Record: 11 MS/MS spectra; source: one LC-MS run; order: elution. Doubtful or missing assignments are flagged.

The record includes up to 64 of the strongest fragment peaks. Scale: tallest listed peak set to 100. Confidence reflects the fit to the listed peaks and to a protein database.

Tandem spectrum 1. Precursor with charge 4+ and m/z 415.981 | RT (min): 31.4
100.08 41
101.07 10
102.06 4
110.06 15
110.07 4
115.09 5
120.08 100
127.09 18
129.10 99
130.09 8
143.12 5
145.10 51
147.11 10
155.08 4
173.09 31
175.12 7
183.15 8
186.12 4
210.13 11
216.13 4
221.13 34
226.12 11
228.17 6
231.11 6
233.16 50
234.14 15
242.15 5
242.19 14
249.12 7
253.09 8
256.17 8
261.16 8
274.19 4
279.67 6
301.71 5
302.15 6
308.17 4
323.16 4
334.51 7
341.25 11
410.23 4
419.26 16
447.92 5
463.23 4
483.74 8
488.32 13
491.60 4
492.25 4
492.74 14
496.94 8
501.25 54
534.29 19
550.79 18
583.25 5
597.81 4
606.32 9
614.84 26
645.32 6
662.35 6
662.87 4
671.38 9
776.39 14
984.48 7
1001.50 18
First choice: ATFIKVPQNQN[Deamidated]GKSK
Estimated probability: 99%
Peak identities: 101.07 [imm. Q] | 120.08 [imm. F] | 129.10 [y(1)-H2O] | 130.09 [y(1)-NH3] | 145.10 [a(2)] | 147.11 [y(1)] | 155.08 [b(2)-H2O] | 173.09 [b(2)] | 186.12 [GK internal] | 210.13 [y(4)(2+)] | 216.13 [y(2)-H2O] | 221.13 [TF-CO internal] | 226.12 [PQ internal] | 228.17 [KV internal] | 231.11 [TF-H2O internal] | 233.16 [FI-CO internal] | 234.14 [y(2)] | 242.19 [IK internal] | 249.12 [TF internal] | 261.16 [FI internal] | 323.16 [y(6)-NH3(2+)] | 334.51 [y(9)(3+)] | 341.25 [IKV internal] | 410.23 [y(11)(3+)] | 419.26 [y(4)] | 447.92 [y(12)(3+)] | 488.32 [FIKV internal] | 492.25 [y(9)-H2O(2+)] | 492.74 [y(9)-NH3(2+)] | 496.94 [y(13)(3+)] | 501.25 [y(9)(2+)] | 534.29 [y(5)] | 550.79 [y(10)(2+)] | 583.25 [PQNQN[Deamidated] internal] | 606.32 [y(11)-NH3(2+)] | 614.84 [y(11)(2+)] | 645.32 [y(6)-NH3] | 662.35 [y(6)] | 662.87 [y(12)-NH3(2+)] | 671.38 [y(12)(2+)] | 776.39 [y(7)] | 984.48 [y(9)-NH3] | 1001.50 [y(9)]

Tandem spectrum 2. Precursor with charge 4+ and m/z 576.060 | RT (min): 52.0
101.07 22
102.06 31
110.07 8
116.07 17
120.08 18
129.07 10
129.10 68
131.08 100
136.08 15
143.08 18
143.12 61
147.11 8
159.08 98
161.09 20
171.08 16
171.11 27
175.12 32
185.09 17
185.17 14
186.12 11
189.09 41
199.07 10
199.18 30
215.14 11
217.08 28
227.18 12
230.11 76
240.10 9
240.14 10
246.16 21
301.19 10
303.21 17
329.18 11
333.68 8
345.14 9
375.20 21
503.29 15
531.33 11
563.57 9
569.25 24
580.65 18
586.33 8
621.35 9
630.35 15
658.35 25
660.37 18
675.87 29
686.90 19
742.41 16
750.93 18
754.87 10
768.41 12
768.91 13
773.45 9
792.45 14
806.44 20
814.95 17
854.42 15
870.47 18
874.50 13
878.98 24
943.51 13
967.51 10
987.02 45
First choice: SAAVSEQQQLEQKTLEVEKR
Estimated probability: 99%
Peak identities: 101.07 [imm. Q] | 102.06 [imm. E] | 131.08 [a(2)] | 143.08 [AA internal] | 143.12 [AV-CO internal] | 159.08 [b(2)] | 171.11 [AV internal] | 175.12 [y(1)] | 189.09 [SE-CO internal] | 199.07 [SE-H2O internal] | 215.14 [TL internal] | 217.08 [SE internal] | 230.11 [b(3)] | 301.19 [a(4)] | 303.21 [y(2)] | 329.18 [b(4)] | 345.14 [SEQ internal] | 531.33 [y(4)] | 586.33 [y(14)(3+)] | 621.35 [y(10)-H2O(2+)] | 630.35 [y(10)(2+)] | 658.35 [y(16)(3+)] | 660.37 [y(5)] | 686.90 [y(11)(2+)] | 742.41 [y(12)-NH3(2+)] | 750.93 [y(12)(2+)] | 773.45 [y(6)] | 806.44 [y(13)-NH3(2+)] | 814.95 [y(13)(2+)] | 870.47 [y(14)-NH3(2+)] | 874.50 [y(7)] | 878.98 [y(14)(2+)] | 943.51 [y(15)(2+)] | 987.02 [y(16)(2+)]

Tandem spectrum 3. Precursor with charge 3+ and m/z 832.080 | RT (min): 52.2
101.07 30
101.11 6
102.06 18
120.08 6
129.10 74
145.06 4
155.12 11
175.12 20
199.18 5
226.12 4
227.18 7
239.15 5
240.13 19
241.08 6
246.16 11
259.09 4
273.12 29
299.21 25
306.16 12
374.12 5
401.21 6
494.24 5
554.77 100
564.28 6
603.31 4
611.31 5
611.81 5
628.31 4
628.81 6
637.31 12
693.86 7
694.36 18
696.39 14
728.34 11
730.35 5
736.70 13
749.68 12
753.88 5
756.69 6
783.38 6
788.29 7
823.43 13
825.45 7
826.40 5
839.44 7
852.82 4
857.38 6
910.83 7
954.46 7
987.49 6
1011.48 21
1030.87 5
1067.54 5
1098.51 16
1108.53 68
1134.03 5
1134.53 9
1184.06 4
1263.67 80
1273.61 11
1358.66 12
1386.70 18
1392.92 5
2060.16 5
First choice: KVAPQNDSFGTQLPPMHQQQSR
Estimated probability: 90%
Peak identities: 101.07 [imm. Q] | 101.11 [a(1)] | 120.08 [imm. F] | 175.12 [y(1)] | 226.12 [PQ internal] | 299.21 [b(3)] | 554.77 [y(9)(2+)] | 564.28 [b(11)-H2O(2+)] | 611.31 [y(10)(2+)] | 611.81 [y(10)(2+) iso1] | 637.31 [b(12)(2+)] | 693.86 [b(13)(2+)] | 783.38 [y(6)] | 826.40 [precursor-NH3(3+)] | 987.49 [b(9)] | 1011.48 [y(8)] | 1098.51 [y(19)(2+)] | 1108.53 [y(9)] | 1134.03 [y(20)(2+)] | 1134.53 [y(20)(2+) iso1] | 1273.61 [b(12)] | 1386.70 [b(13)]

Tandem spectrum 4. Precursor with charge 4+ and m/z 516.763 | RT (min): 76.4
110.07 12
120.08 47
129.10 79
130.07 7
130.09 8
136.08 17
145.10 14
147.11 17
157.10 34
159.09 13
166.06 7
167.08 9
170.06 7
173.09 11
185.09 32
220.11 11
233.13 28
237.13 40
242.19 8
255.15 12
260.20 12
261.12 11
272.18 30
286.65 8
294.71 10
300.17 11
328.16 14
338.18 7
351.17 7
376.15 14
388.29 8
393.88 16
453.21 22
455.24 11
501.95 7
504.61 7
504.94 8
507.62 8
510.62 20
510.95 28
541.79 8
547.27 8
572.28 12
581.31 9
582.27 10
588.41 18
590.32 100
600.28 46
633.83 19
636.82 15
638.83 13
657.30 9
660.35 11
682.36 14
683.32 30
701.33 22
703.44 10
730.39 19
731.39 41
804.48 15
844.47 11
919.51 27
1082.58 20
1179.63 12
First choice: VHTDFTPSPYDTDSLKIK
Estimated probability: 90%
Competing matches: VHTDFTPSPYDTDSLKLK - 5%
Peak identities, assuming the first: 110.07 [imm. H] | 120.08 [imm. F] | 129.10 [y(1)-H2O] | 130.09 [y(1)-NH3] | 136.08 [imm. Y] | 147.11 [y(1)] | 157.10 [PS-CO internal] | 167.08 [PS-H2O internal] | 185.09 [PS internal] | 233.13 [PY-CO internal] | 237.13 [b(2)] | 242.19 [y(2)-H2O] | 260.20 [y(2)] | 261.12 [PY internal] | 294.71 [y(5)(2+)] | 338.18 [b(3)] | 351.17 [b(6)(2+)] | 376.15 [PYD internal] | 388.29 [y(3)] | 393.88 [y(10)(3+)] | 453.21 [b(4)] | 455.24 [y(12)(3+)] | 541.79 [y(9)(2+)] | 572.28 [a(5)] | 581.31 [y(10)-H2O(2+)] | 582.27 [b(5)-H2O] | 588.41 [y(5)] | 590.32 [y(10)(2+)] | 600.28 [b(5)] | 633.83 [y(11)(2+)] | 682.36 [y(12)(2+)] | 683.32 [b(6)-H2O] | 701.33 [b(6)] | 703.44 [y(6)] | 804.48 [y(7)] | 919.51 [y(8)] | 1082.58 [y(9)] | 1179.63 [y(10)]

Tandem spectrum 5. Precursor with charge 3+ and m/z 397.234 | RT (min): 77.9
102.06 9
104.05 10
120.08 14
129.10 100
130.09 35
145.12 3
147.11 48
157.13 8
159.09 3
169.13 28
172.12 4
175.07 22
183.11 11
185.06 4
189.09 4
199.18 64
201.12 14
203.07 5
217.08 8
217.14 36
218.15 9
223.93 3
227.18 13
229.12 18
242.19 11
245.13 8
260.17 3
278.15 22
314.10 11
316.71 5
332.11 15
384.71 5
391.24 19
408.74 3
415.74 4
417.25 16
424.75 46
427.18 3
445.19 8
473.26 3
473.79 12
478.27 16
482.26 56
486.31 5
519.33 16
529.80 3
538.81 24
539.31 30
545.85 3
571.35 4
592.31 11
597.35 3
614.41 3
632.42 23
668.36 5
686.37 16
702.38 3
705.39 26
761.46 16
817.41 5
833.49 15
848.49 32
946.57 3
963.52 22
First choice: LLDSEIKIMK
Estimated probability: 99%
Peak identities: 102.06 [imm. E] | 104.05 [imm. M] | 129.10 [y(1)-H2O] | 130.09 [y(1)-NH3] | 147.11 [y(1)] | 175.07 [DS-CO internal] | 185.06 [DS-H2O internal] | 189.09 [SE-CO internal] | 199.18 [a(2)] | 201.12 [LD-CO internal] | 203.07 [DS internal] | 217.08 [SE internal] | 227.18 [b(2)] | 229.12 [LD internal] | 242.19 [IK internal] | 260.17 [y(4)(2+)] | 278.15 [y(2)] | 314.10 [DSE-H2O internal] | 316.71 [y(5)(2+)] | 332.11 [DSE internal] | 391.24 [y(3)] | 415.74 [y(7)-H2O(2+)] | 424.75 [y(7)(2+)] | 445.19 [LDSE internal] | 473.26 [y(8)-H2O(2+)] | 482.26 [y(8)(2+)] | 519.33 [y(4)] | 529.80 [y(9)-H2O(2+)] | 538.81 [y(9)(2+)] | 539.31 [y(9)(2+) iso1] | 632.42 [y(5)] | 761.46 [y(6)] | 848.49 [y(7)] | 963.52 [y(8)]
Looks chimeric with: IMLKLNPYAK/3 at m/z 397.57, with 218.15 [y(2)] | 245.13 [b(2)] | 478.27 [y(4)] | 486.31 [b(4)] | 592.31 [y(5)] | 705.39 [y(6)] | 833.49 [y(7)] | 946.57 [y(8)]

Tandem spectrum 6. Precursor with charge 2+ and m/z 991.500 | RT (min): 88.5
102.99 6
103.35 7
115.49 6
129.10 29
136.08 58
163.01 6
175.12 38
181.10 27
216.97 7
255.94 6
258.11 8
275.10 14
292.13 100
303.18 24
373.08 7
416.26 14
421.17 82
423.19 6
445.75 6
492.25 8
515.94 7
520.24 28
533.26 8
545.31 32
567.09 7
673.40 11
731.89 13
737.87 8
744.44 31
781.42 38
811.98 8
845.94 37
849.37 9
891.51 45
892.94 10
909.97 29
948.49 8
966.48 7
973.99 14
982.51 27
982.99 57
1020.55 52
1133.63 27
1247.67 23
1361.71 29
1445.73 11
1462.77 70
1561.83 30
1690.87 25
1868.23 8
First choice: YQEVTNNLEFAKELQR
Estimated probability: 99%
Peak identities: 136.08 [imm. Y] | 175.12 [y(1)] | 258.11 [QE internal] | 275.10 [b(2)-NH3] | 292.13 [b(2)] | 303.18 [y(2)] | 416.26 [y(3)] | 421.17 [b(3)] | 492.25 [a(4)] | 520.24 [b(4)] | 545.31 [y(4)] | 673.40 [y(5)] | 731.89 [y(12)(2+)] | 744.44 [y(6)] | 781.42 [y(13)(2+)] | 845.94 [y(14)(2+)] | 849.37 [b(7)] | 891.51 [y(7)] | 909.97 [y(15)(2+)] | 982.51 [precursor-H2O(2+)] | 982.99 [precursor-NH3(2+)] | 1020.55 [y(8)] | 1133.63 [y(9)] | 1247.67 [y(10)] | 1361.71 [y(11)] | 1445.73 [y(12)-NH3] | 1462.77 [y(12)] | 1561.83 [y(13)] | 1690.87 [y(14)]

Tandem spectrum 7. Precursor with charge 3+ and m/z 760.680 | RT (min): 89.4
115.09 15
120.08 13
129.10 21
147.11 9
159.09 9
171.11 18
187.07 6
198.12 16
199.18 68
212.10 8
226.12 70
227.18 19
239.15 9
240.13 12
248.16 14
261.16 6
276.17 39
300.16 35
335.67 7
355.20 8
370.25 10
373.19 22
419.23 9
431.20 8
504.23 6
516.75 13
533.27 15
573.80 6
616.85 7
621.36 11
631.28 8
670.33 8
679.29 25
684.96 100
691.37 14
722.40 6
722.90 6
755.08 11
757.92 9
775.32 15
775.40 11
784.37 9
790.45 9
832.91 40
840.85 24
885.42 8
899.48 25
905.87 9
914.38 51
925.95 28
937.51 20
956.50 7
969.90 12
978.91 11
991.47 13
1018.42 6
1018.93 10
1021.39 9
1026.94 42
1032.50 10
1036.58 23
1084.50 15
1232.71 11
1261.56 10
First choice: IIPQFMC[Carbamidomethyl]QGGDFTNHNGTGGK picked at isotope +1
Estimated probability: 85%
Competing matches: IIPQ[Deamidated]FMC[Carbamidomethyl]QGGDFTNHNGTGGK - 5%
Peak identities, assuming the first: 120.08 [imm. F] | 129.10 [y(1)-H2O] | 147.11 [y(1)] | 199.18 [a(2)] | 227.18 [b(2)] | 261.16 [y(3)] | 335.67 [y(7)(2+)] | 373.19 [PQF internal] | 419.23 [y(5)] | 504.23 [PQFM internal] | 516.75 [y(10)(2+)] | 533.27 [y(6)] | 631.28 [y(13)(2+)] | 670.33 [y(7)] | 684.96 [y(19)(3+)] | 775.32 [y(15)(2+)] | 784.37 [y(8)] | 840.85 [y(16)(2+)] | 885.42 [y(9)] | 905.87 [y(17)-NH3(2+)] | 914.38 [y(17)(2+)] | 969.90 [y(18)-NH3(2+)] | 1018.42 [y(19)-NH3(2+)] | 1018.93 [y(19)-NH3(2+) iso1] | 1026.94 [y(19)(2+)] | 1261.56 [y(13)]

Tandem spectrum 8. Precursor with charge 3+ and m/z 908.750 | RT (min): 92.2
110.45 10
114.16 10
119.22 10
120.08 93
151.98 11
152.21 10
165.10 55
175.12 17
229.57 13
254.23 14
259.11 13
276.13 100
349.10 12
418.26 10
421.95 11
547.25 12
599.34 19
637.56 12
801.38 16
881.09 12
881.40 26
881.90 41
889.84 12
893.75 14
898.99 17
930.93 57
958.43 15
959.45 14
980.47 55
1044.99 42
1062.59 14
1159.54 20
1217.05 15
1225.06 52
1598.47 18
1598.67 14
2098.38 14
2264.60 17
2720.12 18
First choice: FQMTQEVVC[Carbamidomethyl]DEC[Carbamidomethyl]PNVKLVNEER
Estimated probability: 90%
Peak identities: 120.08 [imm. F] | 175.12 [y(1)] | 259.11 [b(2)-NH3] | 276.13 [b(2)] | 547.25 [y(4)] | 599.34 [y(10)(2+)] | 801.38 [y(13)(2+)] | 881.40 [y(14)(2+)] | 881.90 [y(14)(2+) iso1] | 930.93 [y(15)(2+)] | 980.47 [y(16)(2+)] | 1044.99 [y(17)(2+)] | 1159.54 [y(19)(2+)] | 1225.06 [y(20)(2+)]

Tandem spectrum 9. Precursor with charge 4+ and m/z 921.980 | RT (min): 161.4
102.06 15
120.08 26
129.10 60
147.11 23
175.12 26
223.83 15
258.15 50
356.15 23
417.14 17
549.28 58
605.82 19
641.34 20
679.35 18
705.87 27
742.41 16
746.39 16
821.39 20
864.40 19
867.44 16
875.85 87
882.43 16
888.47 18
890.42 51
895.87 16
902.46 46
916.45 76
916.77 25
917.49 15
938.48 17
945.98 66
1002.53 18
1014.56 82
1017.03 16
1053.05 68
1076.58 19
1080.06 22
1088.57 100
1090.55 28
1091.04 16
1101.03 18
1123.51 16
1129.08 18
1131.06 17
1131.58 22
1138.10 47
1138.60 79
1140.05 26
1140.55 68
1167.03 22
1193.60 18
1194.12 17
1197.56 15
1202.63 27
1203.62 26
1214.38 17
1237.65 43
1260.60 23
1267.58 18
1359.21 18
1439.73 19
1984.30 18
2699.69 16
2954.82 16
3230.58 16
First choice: QSKPVTTPEEIAQ[Deamidated]VATISANGDKEIGNIISDAMKK
Estimated probability: 75%
Competing matches: QSKPVTTPEEIAQVATISANGDKEIGNIISDAMKK picked at isotope +1 - 15%
Peak identities, assuming the first: 102.06 [imm. E] | 129.10 [y(1)-H2O] | 147.11 [y(1)] | 356.15 [PEE internal] | 549.28 [b(10)(2+)] | 605.82 [b(11)(2+)] | 641.34 [b(12)(2+)] | 679.35 [y(6)] | 705.87 [b(13)(2+)] | 742.41 [b(7)] | 746.39 [b(14)-H2O(2+)] | 888.47 [y(8)-NH3] | 902.46 [y(17)(2+)] | 917.49 [precursor-H2O(4+)] | 945.98 [y(18)(2+)] | 1002.53 [y(19)(2+)] | 1053.05 [y(20)(2+)] | 1076.58 [y(10)] | 1080.06 [y(21)-NH3(2+)] | 1088.57 [y(21)(2+)] | 1129.08 [y(22)-H2O(2+)] | 1138.10 [y(22)(2+)] | 1138.60 [y(22)(2+) iso1] | 1193.60 [b(11)-NH3] | 1194.12 [y(23)-NH3(2+)] | 1202.63 [y(23)(2+)] | 1359.21 [y(26)(2+)]

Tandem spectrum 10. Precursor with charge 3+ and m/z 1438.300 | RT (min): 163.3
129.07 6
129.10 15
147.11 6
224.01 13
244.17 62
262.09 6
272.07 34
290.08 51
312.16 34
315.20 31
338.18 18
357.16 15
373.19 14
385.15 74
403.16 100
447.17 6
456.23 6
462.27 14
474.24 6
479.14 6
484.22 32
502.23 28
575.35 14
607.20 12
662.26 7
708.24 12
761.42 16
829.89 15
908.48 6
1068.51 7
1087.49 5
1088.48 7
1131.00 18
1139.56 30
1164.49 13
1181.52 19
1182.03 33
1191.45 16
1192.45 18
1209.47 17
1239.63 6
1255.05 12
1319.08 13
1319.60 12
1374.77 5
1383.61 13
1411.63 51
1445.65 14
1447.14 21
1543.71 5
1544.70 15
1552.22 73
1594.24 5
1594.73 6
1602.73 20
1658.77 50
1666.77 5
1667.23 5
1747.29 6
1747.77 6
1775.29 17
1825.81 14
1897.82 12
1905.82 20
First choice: EC[Carbamidomethyl]LVC[Carbamidomethyl]TGC[Carbamidomethyl]QTPLAGQQFTSRDEDPYC[Carbamidomethyl]VAC[Carbamidomethyl]FGELFAPK picked at isotope +1
Estimated probability: 90%
Peak identities: 129.07 [AG internal] | 129.10 [y(1)-H2O] | 147.11 [y(1)] | 244.17 [y(2)] | 262.09 [a(2)] | 272.07 [b(2)-H2O] | 290.08 [b(2)] | 315.20 [y(3)] | 373.19 [C[Carbamidomethyl]LV internal] | 385.15 [b(3)-H2O] | 403.16 [b(3)] | 447.17 [TGC[Carbamidomethyl]Q internal] | 462.27 [y(4)] | 474.24 [a(4)] | 479.14 [C[Carbamidomethyl]TGC[Carbamidomethyl] internal] | 484.22 [b(4)-H2O] | 502.23 [b(4)] | 575.35 [y(5)] | 662.26 [b(5)] | 761.42 [y(7)] | 829.89 [y(14)(2+)] | 908.48 [y(8)] | 1068.51 [y(9)] | 1087.49 [y(18)(2+)] | 1131.00 [y(19)(2+)] | 1139.56 [y(10)] | 1181.52 [y(20)(2+)] | 1182.03 [y(20)(2+) iso1] | 1191.45 [b(10)-H2O] | 1192.45 [b(10)-NH3] | 1209.47 [b(10)] | 1255.05 [y(21)(2+)] | 1319.08 [y(22)(2+)] | 1411.63 [y(24)(2+)] | 1447.14 [y(25)(2+)] | 1543.71 [y(13)-H2O] | 1544.70 [y(13)-NH3] | 1552.22 [y(27)(2+)] | 1594.24 [y(28)-NH3(2+)] | 1602.73 [y(28)(2+)] | 1658.77 [y(14)] | 1666.77 [y(29)(2+)] | 1775.29 [y(31)(2+)] | 1825.81 [y(32)(2+)] | 1905.82 [y(33)(2+)]

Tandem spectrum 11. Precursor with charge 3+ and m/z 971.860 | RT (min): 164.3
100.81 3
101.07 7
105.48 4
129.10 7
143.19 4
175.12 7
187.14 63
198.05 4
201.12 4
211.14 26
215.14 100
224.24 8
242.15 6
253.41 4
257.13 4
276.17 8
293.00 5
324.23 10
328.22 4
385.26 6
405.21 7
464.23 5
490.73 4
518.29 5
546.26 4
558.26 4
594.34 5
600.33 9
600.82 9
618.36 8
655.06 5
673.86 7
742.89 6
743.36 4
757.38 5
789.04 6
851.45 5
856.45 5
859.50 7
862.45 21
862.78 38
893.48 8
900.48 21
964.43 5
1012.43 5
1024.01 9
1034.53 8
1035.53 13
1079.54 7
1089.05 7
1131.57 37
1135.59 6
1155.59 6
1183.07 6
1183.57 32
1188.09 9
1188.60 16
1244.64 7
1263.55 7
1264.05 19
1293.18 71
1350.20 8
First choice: TIIPLISQC[Carbamidomethyl]TPKVDFPQDQLTALTGR picked at isotope +1
Estimated probability: 90%
Peak identities: 101.07 [imm. Q] | 175.12 [y(1)] | 187.14 [a(2)] | 201.12 [IS internal] | 211.14 [IP internal] | 215.14 [b(2)] | 242.15 [QL internal] | 324.23 [IIP internal] | 328.22 [b(3)] | 600.33 [y(11)(2+)] | 600.82 [y(11)(2+) iso1] | 618.36 [y(6)] | 673.86 [y(12)(2+)] | 859.50 [y(8)] | 862.45 [y(23)(3+)] | 862.78 [y(23)(3+) iso1] | 893.48 [y(16)(2+)] | 1024.01 [y(18)(2+)] | 1079.54 [y(19)-NH3(2+)] | 1131.57 [y(20)(2+)] | 1188.09 [y(21)(2+)] | 1188.60 [y(21)(2+) iso1] | 1244.64 [y(22)(2+)] | 1293.18 [y(23)(2+)]

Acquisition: The sample was prepared from Homo sapiens. Recorded for this sample: strain: K562; material: cytoplasmic fraction; extract: total protein; method: nanoLC-MS/MS Q Exactive Plus, data-dependent. Protein digestion was performed with trypsin. Fragmentation was done with HCD.